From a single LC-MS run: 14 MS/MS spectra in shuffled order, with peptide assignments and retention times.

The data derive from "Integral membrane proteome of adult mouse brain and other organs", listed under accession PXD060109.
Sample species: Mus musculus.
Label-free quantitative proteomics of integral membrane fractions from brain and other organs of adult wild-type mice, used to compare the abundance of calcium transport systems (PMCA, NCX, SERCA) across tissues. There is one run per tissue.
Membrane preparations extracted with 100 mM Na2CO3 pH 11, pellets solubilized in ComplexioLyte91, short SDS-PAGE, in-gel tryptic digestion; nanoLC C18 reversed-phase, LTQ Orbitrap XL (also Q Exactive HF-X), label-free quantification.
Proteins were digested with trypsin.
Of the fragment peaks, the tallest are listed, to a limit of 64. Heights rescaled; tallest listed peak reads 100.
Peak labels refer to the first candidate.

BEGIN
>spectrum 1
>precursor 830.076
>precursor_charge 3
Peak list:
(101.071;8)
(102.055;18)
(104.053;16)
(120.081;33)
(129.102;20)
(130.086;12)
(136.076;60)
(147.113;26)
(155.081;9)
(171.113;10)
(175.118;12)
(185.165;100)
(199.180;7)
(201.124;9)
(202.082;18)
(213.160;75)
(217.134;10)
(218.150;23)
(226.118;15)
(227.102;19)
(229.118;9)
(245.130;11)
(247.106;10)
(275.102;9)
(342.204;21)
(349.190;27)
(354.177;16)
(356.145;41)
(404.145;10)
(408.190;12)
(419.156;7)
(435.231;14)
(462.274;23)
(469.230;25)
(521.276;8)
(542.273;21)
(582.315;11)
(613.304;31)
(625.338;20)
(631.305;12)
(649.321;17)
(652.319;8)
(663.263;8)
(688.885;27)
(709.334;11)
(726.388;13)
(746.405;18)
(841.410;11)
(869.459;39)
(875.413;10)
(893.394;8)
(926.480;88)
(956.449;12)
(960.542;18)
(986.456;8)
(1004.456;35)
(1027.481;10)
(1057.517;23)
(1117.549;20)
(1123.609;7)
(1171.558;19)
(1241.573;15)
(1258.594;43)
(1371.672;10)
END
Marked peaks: 147.113 -> y1 +K; 218.150 -> y2 +A; 349.190 -> y3 +M; 462.274 -> y4 +L; 625.338 -> y5 +Y; 869.459 -> y7 +PF; 435.231 -> y7++; 926.480 -> y8 +G; 1057.517 -> y9 +M; 1171.558 -> y10 +N; 1258.594 -> y11 +S; 1371.672 -> y12 +L; 213.160 -> b2 +IV; 342.204 -> b3 +E; 649.321 -> b6 +YGS; 875.413 -> b8 +PE; 1004.456 -> b9 +E; 1117.549 -> b10 +L; 129.102 -> y1-H2O; 130.086 -> y1-NH3; 201.124 -> y2-NH3; 1241.573 -> y11-NH3; 631.305 -> b6-H2O; 185.165 -> a2; 155.081 -> internal-GP; 202.082 -> internal-SN; 217.134 -> internal-PF-CO; 227.102 -> internal-PE; 229.118 -> internal-VE; 245.130 -> internal-PF; 356.145 -> internal-PEE; 408.190 -> internal-PFY; 469.230 -> internal-PEEL; 521.276 -> internal-PFYL; 582.315 -> internal-PEELL; 652.319 -> internal-PFYLM; 102.055 -> imm E; 104.053 -> imm M; 120.081 -> imm F; 136.076 -> imm Y
Match: IVEYGSPEELLSNMGPFYLMAK
Confidence: firm, 99%
RT: 140.2 min

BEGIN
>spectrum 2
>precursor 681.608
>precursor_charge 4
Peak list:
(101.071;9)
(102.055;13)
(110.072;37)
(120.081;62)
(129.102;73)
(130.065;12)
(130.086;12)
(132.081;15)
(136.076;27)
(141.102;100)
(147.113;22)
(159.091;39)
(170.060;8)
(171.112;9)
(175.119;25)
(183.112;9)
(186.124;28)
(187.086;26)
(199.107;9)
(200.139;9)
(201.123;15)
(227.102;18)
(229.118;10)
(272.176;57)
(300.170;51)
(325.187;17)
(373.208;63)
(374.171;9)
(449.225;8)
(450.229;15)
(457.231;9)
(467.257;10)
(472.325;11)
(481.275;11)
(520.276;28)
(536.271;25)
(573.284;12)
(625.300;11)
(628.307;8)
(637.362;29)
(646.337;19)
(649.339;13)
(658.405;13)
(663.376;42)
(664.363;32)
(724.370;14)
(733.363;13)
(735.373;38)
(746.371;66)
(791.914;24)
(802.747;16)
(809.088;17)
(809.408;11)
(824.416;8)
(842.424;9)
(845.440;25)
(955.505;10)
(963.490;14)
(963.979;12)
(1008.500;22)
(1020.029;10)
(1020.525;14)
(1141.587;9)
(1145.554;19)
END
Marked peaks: 147.113 -> y1 +K; 373.208 -> y3 +PE; 520.276 -> y4 +F; 746.371 -> y6 +PE; 845.440 -> y7 +V; 1008.500 -> y8 +Y; 1145.554 -> y9 +H; 573.284 -> y9++; 735.373 -> y12++ +PVQ; 791.914 -> y13++ +L; 963.490 -> y16++ +DLD; 1020.029 -> y17++ +L; 300.170 -> b2 +LW; 1141.587 -> b10; 129.102 -> y1-H2O; 130.086 -> y1-NH3; 628.307 -> y10-H2O++; 272.176 -> a2; 186.124 -> internal-GK; 199.107 -> internal-PE-CO; 201.123 -> internal-LD-CO; 227.102 -> internal-PE; 229.118 -> internal-LD; 325.187 -> internal-PVQ; 374.171 -> internal-PEF; 457.231 -> internal-LDLD; 101.071 -> imm Q; 102.055 -> imm E; 110.072 -> imm H; 120.081 -> imm F; 136.076 -> imm Y; 159.091 -> imm W; 1020.525 -> y17++ isotope
Match: LWEAGKLDLDLPVQHYVPEFPEK
Confidence: firm, 99%
RT: 130.7 min

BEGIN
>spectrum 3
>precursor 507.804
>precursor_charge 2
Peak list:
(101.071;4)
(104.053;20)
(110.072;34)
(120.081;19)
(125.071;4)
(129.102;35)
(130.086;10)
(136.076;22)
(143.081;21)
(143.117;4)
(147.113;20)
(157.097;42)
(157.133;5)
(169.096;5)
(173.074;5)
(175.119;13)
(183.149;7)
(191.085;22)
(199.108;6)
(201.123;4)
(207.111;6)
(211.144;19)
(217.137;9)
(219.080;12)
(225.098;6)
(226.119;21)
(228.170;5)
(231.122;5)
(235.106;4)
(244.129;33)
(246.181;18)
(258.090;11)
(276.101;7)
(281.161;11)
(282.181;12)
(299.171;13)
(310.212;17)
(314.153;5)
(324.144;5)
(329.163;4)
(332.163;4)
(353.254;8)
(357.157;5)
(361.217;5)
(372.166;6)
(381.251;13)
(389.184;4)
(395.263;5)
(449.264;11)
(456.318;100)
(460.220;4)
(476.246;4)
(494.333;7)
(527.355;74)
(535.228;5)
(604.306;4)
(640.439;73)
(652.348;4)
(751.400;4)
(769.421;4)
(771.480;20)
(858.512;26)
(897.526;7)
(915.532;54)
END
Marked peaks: 147.113 -> y1 +K; 246.181 -> y2 +V; 456.318 -> y4 +PL; 527.355 -> y5 +A; 640.439 -> y6 +I; 771.480 -> y7 +M; 858.512 -> y8 +S; 915.532 -> y9 +G; 157.097 -> b2 +VG; 244.129 -> b3 +S; 769.421 -> b8; 130.086 -> y1-NH3; 228.170 -> y2-H2O; 897.526 -> y9-H2O; 449.264 -> y9-H2O++; 226.119 -> b3-H2O; 357.157 -> b4-H2O; 129.102 -> a2; 169.096 -> internal-AP; 183.149 -> internal-PL-CO; 191.085 -> internal-SM-CO; 211.144 -> internal-PL; 219.080 -> internal-SM; 258.090 -> internal-GSM-H2O; 276.101 -> internal-GSM; 282.181 -> internal-IAP; 310.212 -> internal-PLV; 314.153 -> internal-SMI-H2O; 332.163 -> internal-SMI; 381.251 -> internal-APLV; 389.184 -> internal-GSMI; 395.263 -> internal-IAPL; 104.053 -> imm M
Match: VGSMIAPLVK
Confidence: firm, 99%
Apparently also in the isolation window: HSFYMLDKHDFQDSVR, 4+, precursor 506.99. Ions: 175.119 -> y1; 225.098 -> b2; 361.217 -> y3; 372.166 -> b3; 476.246 -> y4; 535.228 -> b4; 604.306 -> y5
RT: 82.0 min

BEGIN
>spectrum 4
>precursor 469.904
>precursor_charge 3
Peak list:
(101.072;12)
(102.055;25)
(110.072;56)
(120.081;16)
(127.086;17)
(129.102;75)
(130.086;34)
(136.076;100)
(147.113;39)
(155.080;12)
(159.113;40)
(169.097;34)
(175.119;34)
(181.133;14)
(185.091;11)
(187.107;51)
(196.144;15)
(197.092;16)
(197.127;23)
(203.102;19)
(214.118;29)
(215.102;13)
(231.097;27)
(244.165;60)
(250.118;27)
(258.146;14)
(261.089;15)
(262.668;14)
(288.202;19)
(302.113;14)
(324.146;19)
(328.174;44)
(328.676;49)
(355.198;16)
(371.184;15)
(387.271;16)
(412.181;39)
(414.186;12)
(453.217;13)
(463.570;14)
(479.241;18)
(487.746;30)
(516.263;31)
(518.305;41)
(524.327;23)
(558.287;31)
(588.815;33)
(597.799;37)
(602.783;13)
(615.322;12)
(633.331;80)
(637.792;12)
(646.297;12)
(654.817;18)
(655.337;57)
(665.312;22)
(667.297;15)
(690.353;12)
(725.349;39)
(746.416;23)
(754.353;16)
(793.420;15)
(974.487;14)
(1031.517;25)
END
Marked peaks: 147.113 -> y1 +K; 518.305 -> y4 +SQR; 633.331 -> y5 +D; 746.416 -> y6 +I; 974.487 -> y8 +NN; 1031.517 -> y9 +G; 516.263 -> y9++; 597.799 -> y10++ +Y; 654.817 -> y11++ +N; 214.118 -> b2 +VN; 129.102 -> y1-H2O; 130.086 -> y1-NH3; 615.322 -> y5-H2O; 479.241 -> y8-NH3++; 646.297 -> y11-NH3++; 197.092 -> b2-NH3; 101.072 -> imm Q; 136.076 -> imm Y
Match: VNYGNNIDSQRK
Confidence: firm, 99%
RT: 34.8 min

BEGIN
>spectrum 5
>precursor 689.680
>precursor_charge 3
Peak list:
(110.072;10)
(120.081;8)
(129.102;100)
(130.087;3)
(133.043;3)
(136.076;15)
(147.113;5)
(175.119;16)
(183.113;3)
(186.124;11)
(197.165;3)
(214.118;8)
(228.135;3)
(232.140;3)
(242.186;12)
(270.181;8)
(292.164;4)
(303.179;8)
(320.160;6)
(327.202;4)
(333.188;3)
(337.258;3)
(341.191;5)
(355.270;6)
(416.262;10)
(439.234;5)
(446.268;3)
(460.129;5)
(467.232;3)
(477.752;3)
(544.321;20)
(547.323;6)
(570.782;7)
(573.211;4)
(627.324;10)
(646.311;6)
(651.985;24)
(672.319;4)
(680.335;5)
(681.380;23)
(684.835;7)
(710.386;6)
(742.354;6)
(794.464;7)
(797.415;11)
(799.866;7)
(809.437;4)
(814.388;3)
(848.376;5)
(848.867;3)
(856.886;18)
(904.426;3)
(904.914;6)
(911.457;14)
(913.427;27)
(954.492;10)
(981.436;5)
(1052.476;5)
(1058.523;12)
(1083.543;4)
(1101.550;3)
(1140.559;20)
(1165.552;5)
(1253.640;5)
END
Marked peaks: 175.119 -> y1 +R; 303.179 -> y2 +Q; 416.262 -> y3 +I; 544.321 -> y4 +Q; 681.380 -> y5 +H; 341.191 -> y5++; 794.464 -> y6 +L; 954.492 -> y7 +C[+57.0215]; 477.752 -> y7++; 1083.543 -> y8 +E; 1140.559 -> y9 +G; 570.782 -> y9++; 1253.640 -> y10 +L; 627.324 -> y10++; 684.835 -> y11++ +D; 742.354 -> y12++ +D; 799.866 -> y13++ +D; 856.886 -> y14++ +N; 913.427 -> y15++ +L; 651.985 -> y16+++ +K; 242.186 -> b2 +IK; 355.270 -> b3 +L; 814.388 -> b7; 848.376 -> y14-NH3++; 904.426 -> y15-H2O++; 904.914 -> y15-NH3++; 337.258 -> b3-H2O; 228.135 -> internal-LN; 460.129 -> internal-NDDD; 110.072 -> imm H; 133.043 -> imm C(cam)
Match: IKLNDDDLGEC[+57.0215]LHQIQR
Confidence: firm, 99%
RT: 88.6 min

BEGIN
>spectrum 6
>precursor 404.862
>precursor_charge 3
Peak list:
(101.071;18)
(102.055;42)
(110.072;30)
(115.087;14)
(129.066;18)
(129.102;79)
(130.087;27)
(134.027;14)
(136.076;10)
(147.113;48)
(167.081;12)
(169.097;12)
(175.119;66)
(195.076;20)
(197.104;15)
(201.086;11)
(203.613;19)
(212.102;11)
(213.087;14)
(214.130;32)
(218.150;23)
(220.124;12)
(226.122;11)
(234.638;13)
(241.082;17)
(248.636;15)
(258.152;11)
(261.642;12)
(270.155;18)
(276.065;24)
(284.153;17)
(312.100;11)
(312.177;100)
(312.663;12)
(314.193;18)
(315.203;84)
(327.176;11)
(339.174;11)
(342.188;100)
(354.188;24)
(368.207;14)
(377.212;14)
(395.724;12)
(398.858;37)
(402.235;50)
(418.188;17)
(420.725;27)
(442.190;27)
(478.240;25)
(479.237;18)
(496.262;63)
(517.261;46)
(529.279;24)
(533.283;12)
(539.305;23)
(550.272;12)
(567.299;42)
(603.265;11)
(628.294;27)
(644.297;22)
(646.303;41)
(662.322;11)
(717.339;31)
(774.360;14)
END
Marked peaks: 175.119 -> y1 +R; 312.177 -> y2 +H; 377.212 -> y6++; 420.725 -> y7++ +S; 478.240 -> y8++ +D; 368.207 -> y6-H2O++; 241.082 -> b2-NH3; 101.071 -> a1; 398.858 -> precursor-H2O+++; 102.055 -> imm E; 110.072 -> imm H
Match: QEDSGLRDHR
Confidence: firm, 98%
Apparently also in the isolation window: GRQPGAEDSPAK, 3+, precursor 404.87. Ions: 147.113 -> y1; 214.130 -> b2; 218.150 -> y2; 315.203 -> y3; 342.188 -> b3; 402.235 -> y4; 496.262 -> b5; 517.261 -> y5; 567.299 -> b6; 646.303 -> y6; 717.339 -> y7; 774.360 -> y8
RT: 18.4 min

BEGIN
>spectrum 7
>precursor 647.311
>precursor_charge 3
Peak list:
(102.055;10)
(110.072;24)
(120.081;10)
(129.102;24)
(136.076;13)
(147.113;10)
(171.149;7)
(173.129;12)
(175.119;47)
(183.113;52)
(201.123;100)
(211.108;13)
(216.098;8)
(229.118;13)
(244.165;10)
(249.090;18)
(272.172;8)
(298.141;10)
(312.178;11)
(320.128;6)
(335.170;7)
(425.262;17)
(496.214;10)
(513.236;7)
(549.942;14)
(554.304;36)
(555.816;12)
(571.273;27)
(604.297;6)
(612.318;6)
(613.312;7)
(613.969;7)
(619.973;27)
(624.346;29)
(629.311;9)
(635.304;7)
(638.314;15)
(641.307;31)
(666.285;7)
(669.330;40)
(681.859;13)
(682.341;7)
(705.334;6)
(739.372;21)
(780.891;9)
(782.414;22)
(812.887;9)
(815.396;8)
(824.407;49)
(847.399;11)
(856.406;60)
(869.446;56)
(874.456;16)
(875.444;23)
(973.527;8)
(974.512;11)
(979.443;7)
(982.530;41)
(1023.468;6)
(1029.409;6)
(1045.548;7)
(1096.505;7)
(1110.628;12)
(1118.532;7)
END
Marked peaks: 175.119 -> y1 +R; 312.178 -> y2 +H; 425.262 -> y3 +L; 554.304 -> y4 +E; 669.330 -> y5 +D; 335.170 -> y5++; 782.414 -> y6 +L; 869.446 -> y7 +S; 982.530 -> y8 +L; 1110.628 -> y9 +K; 555.816 -> y9++; 624.346 -> y10++ +H; 681.859 -> y11++ +D; 739.372 -> y12++ +D; 812.887 -> y13++ +M[+15.9949]; 856.406 -> y14++ +S; 571.273 -> y14+++; 604.297 -> y15+++ +V; 229.118 -> b2 +EV; 780.891 -> y13-CH4SO++; 824.407 -> y14-CH4SO++; 847.399 -> y14-H2O++; 211.108 -> b2-H2O; 298.141 -> b3-H2O; 102.055 -> a1; 201.123 -> a2; 641.307 -> precursor-H2O+++; 496.214 -> internal-DDHK; 110.072 -> imm H
Match: EVSM[+15.9949]DDHKLSLDELHR
Confidence: firm, 99%
RT: 65.3 min

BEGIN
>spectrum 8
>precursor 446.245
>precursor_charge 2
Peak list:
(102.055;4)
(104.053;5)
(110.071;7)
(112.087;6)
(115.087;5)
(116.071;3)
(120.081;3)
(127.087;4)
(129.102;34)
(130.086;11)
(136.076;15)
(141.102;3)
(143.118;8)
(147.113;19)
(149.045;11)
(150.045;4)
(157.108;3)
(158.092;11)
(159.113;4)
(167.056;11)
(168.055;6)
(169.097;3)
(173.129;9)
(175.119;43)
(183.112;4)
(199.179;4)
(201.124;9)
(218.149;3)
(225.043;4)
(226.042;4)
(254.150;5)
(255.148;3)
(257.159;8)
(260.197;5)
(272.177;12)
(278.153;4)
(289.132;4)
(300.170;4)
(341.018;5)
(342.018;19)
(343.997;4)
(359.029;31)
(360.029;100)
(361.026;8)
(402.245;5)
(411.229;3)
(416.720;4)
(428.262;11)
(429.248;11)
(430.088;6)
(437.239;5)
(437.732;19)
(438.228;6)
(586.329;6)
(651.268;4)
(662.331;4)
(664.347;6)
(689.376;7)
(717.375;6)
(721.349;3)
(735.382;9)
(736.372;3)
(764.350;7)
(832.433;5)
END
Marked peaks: 175.119 -> y1 +R; 664.347 -> y6; 735.382 -> y7 +A; 586.329 -> b6; 717.375 -> b7 +M; 157.108 -> y1-H2O; 158.092 -> y1-NH3; 289.132 -> y2-NH3; 689.376 -> a7; 437.239 -> precursor-H2O++; 437.732 -> precursor-NH3++; 104.053 -> imm M; 112.087 -> imm R-NH3
Match: RAASLSMR
Confidence: firm, 98%
RT: 30.0 min

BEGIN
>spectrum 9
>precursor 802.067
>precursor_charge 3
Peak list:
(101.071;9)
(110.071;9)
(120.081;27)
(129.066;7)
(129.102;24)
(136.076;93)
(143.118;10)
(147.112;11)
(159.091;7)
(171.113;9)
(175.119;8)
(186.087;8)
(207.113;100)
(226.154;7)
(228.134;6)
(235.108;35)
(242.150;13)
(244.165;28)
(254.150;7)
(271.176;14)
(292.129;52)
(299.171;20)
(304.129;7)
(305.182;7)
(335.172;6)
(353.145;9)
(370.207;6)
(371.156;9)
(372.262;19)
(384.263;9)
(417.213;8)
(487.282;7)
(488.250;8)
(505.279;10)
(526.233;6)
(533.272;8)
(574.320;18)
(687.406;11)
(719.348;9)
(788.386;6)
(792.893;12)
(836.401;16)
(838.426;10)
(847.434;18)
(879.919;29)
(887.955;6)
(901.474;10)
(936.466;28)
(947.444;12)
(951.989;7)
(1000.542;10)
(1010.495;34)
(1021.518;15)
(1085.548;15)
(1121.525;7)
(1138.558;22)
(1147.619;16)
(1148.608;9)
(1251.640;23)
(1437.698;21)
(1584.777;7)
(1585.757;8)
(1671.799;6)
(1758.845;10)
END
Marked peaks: 147.112 -> y1 +K; 244.165 -> y2 +P; 372.262 -> y3 +K; 487.282 -> y4 +D; 574.320 -> y5 +S; 687.406 -> y6 +L; 847.434 -> y7 +C[+57.0215]; 1010.495 -> y8 +Y; 1138.558 -> y9 +Q; 1251.640 -> y10 +L; 1437.698 -> y12 +GE; 719.348 -> y12++; 1584.777 -> y13 +F; 792.893 -> y13++; 1671.799 -> y14 +S; 836.401 -> y14++; 1758.845 -> y15 +S; 879.919 -> y15++; 936.466 -> y16++ +L; 1021.518 -> y18++ +GL; 1085.548 -> y20++ +GA; 235.108 -> b2 +AY; 292.129 -> b3 +G; 533.272 -> b6 +AGL; 129.102 -> y1-H2O; 226.154 -> y2-H2O; 1121.525 -> y9-NH3; 207.113 -> a2; 505.279 -> a6; 129.066 -> internal-GA; 143.118 -> internal-GL-CO; 171.113 -> internal-GL; 186.087 -> internal-GAG; 242.150 -> internal-LQ; 299.171 -> internal-GAGL; 101.071 -> imm Q; 120.081 -> imm F; 136.076 -> imm Y
Match: AYGAGLLSSFGELQYC[+57.0215]LSDKPK
Confidence: firm, 99%
RT: 131.5 min

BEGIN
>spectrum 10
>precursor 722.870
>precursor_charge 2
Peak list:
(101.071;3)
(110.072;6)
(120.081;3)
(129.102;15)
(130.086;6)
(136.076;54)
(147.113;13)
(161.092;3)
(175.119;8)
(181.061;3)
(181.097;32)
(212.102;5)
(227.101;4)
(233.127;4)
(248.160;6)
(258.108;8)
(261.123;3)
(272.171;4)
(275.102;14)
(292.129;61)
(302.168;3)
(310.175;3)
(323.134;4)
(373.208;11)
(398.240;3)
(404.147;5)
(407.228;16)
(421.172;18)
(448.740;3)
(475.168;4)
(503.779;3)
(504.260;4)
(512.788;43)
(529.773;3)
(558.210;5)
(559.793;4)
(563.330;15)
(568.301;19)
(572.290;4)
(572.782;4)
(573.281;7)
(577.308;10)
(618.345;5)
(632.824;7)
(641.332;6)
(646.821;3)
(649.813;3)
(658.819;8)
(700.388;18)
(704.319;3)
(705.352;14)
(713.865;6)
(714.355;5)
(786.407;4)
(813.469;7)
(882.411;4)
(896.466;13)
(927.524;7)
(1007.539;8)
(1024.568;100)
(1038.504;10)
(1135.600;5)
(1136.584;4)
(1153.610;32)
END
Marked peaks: 147.113 -> y1 +K; 310.175 -> y2 +Y; 407.228 -> y3 +P; 563.330 -> y4 +R; 700.388 -> y5 +H; 813.469 -> y6 +L; 1024.568 -> y8 +PN; 512.788 -> y8++; 1153.610 -> y9 +E; 577.308 -> y9++; 641.332 -> y10++ +Q; 292.129 -> b2 +YQ; 421.172 -> b3 +E; 882.411 -> b7; 1038.504 -> b8 +R; 649.813 -> b10++ +PY; 129.102 -> y1-H2O; 130.086 -> y1-NH3; 1007.539 -> y8-NH3; 1135.600 -> y9-H2O; 1136.584 -> y9-NH3; 568.301 -> y9-H2O++; 632.824 -> y10-NH3++; 275.102 -> b2-NH3; 404.147 -> b3-NH3; 713.865 -> precursor-H2O++; 714.355 -> precursor-NH3++; 212.102 -> internal-PN; 227.101 -> internal-EP; 233.127 -> internal-PY-CO; 258.108 -> internal-QE; 261.123 -> internal-PY; 618.345 -> internal-PNLHR; 101.071 -> imm Q; 110.072 -> imm H; 136.076 -> imm Y
Match: YQEPNLHRPYK
Confidence: firm, 99%
RT: 46.5 min

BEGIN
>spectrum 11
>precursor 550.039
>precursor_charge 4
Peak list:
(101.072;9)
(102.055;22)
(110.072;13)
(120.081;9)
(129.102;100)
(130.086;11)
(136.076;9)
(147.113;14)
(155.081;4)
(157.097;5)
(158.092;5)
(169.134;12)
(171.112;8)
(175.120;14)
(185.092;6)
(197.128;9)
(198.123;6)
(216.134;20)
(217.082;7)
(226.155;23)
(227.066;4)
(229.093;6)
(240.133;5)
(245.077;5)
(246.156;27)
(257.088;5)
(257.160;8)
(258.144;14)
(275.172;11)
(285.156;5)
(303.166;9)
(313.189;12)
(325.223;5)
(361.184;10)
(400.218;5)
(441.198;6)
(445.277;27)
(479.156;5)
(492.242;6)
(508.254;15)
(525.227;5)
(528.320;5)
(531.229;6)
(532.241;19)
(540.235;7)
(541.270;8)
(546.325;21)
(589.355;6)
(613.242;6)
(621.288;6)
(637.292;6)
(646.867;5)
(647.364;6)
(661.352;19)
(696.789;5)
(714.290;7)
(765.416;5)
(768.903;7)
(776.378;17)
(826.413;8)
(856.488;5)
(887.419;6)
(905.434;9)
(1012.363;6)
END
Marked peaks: 147.113 -> y1 +K; 275.172 -> y2 +Q; 445.277 -> y4 +GL; 546.325 -> y5 +T; 661.352 -> y6 +D; 776.378 -> y7 +D; 216.134 -> b2 +SK; 303.166 -> b3 +S; 400.218 -> b4 +P; 528.320 -> b5 +K; 313.189 -> b6++ +P; 589.355 -> b11++; 646.867 -> b12++ +D; 768.903 -> b14++ +ED; 826.413 -> b15++ +D; 129.102 -> y1-H2O; 130.086 -> y1-NH3; 257.160 -> y2-H2O; 258.144 -> y2-NH3; 887.419 -> y8-H2O; 198.123 -> b2-H2O; 285.156 -> b3-H2O; 325.223 -> internal-KPV; 441.198 -> internal-PVED; 101.072 -> imm Q; 102.055 -> imm E; 647.364 -> b12++ isotope
Match: SKSPKPVKPVEDEDDTGLQK
Confidence: firm, 99%
RT: 37.8 min

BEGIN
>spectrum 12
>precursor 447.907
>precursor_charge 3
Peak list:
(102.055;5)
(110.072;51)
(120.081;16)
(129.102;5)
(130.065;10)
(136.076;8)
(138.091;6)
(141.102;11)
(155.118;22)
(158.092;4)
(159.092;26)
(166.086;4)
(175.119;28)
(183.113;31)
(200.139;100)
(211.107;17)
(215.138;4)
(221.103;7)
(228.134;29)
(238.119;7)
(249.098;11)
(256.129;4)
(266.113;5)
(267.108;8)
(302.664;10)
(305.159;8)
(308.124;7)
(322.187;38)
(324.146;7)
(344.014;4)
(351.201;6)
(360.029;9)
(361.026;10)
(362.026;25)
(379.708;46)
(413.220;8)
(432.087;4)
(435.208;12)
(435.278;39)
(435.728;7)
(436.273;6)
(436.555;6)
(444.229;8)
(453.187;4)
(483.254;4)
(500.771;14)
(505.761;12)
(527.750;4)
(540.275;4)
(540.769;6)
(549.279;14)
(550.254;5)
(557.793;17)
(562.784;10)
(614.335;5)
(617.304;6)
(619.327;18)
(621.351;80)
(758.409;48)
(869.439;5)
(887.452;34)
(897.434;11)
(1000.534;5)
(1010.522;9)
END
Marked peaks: 175.119 -> y1 +R; 322.187 -> y2 +F; 621.351 -> y4 +WL; 758.409 -> y5 +H; 379.708 -> y5++; 887.452 -> y6 +E; 444.229 -> y6++; 1000.534 -> y7 +L; 500.771 -> y7++; 557.793 -> y8++ +N; 614.335 -> y9++ +L; 228.134 -> b2 +NL; 158.092 -> y1-NH3; 305.159 -> y2-NH3; 302.664 -> y4-NH3++; 869.439 -> y6-H2O; 549.279 -> y8-NH3++; 211.107 -> b2-NH3; 200.139 -> a2; 249.098 -> internal-EH-H2O; 267.108 -> internal-EH; 324.146 -> internal-HW; 453.187 -> internal-EHW; 102.055 -> imm E; 110.072 -> imm H; 120.081 -> imm F; 159.092 -> imm W
Match: NLNLEHWLFR
Confidence: firm, 99%
RT: 122.0 min

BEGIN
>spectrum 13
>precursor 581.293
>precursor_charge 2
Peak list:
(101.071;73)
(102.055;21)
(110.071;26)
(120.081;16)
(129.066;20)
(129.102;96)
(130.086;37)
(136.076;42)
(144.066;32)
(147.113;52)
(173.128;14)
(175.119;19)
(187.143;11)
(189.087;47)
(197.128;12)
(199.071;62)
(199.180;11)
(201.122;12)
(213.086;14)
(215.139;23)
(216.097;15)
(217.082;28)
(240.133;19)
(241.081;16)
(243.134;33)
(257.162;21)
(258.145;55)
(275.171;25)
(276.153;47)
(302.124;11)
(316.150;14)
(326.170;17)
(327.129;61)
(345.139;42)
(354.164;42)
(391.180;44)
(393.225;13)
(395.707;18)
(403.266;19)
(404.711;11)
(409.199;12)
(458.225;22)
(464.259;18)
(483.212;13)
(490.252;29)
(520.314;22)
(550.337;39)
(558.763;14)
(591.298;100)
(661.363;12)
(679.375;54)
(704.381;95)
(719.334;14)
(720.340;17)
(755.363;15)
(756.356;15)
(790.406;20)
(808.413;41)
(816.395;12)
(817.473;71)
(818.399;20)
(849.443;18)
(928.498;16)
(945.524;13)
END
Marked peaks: 147.113 -> y1 +K; 275.171 -> y2 +Q; 403.266 -> y3 +K; 550.337 -> y4 +F; 679.375 -> y5 +E; 808.413 -> y6 +E; 404.711 -> y6++; 241.081 -> b2 +[-17.0265]-QE; 354.164 -> b3 +L; 483.212 -> b4 +E; 129.102 -> y1-H2O; 130.086 -> y1-NH3; 257.162 -> y2-H2O; 258.145 -> y2-NH3; 661.363 -> y5-H2O; 790.406 -> y6-H2O; 395.707 -> y6-H2O++; 213.086 -> a2; 326.170 -> a3; 101.071 -> imm Q; 102.055 -> imm E; 120.081 -> imm F
Match: [-17.0265]-QELEEFKQK
Confidence: firm, 99%
RT: 65.9 min

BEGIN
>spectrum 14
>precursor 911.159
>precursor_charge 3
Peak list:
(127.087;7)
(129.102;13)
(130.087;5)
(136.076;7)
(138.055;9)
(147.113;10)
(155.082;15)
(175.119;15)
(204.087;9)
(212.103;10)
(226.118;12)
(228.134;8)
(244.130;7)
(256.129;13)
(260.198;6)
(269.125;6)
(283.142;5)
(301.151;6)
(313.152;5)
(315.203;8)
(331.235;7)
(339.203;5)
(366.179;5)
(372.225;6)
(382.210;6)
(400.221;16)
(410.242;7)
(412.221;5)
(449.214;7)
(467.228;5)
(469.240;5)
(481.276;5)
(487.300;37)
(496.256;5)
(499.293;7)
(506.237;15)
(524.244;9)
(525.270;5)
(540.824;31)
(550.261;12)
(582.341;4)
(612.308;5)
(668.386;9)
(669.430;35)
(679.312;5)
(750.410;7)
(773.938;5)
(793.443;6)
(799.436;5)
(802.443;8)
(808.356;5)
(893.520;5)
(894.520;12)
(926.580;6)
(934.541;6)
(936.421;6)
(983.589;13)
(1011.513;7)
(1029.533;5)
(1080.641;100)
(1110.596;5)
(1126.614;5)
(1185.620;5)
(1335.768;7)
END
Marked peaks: 147.113 -> y1 +K; 260.198 -> y2 +L; 331.235 -> y3 +A; 669.430 -> y6 +PQL; 926.580 -> y9 +GSL; 983.589 -> y10 +G; 1080.641 -> y11 +P; 540.824 -> y11++; 1335.768 -> y14 +PGT; 668.386 -> y14++; 773.938 -> y17++ +PGG; 802.443 -> y18++ +G; 244.130 -> b3 +VSG; 400.221 -> b5 +VG; 499.293 -> b6 +V; 799.436 -> b10; 1029.533 -> b12 +ET; 1185.620 -> b14 +VG; 129.102 -> y1-H2O; 130.087 -> y1-NH3; 582.341 -> y12-H2O++; 793.443 -> y18-H2O++; 226.118 -> b3-H2O; 382.210 -> b5-H2O; 481.276 -> b6-H2O; 1011.513 -> b12-H2O; 1110.596 -> b13-H2O; 372.225 -> a5; 127.087 -> internal-GP-CO; 155.082 -> internal-GP; 212.103 -> internal-GPG; 256.129 -> internal-PGT; 269.125 -> internal-GPGG; 301.151 -> internal-SGVG; 313.152 -> internal-GPGT; 339.203 -> internal-LPQ; 366.179 -> internal-PGGPG; 410.242 -> internal-PQLA; 412.221 -> internal-PGGSL; 467.228 -> internal-PGGPGT
Match: VSGVGVSGGVETVGPGGPGTPGGSLPQLALK
Confidence: firm, 99%
RT: 111.7 min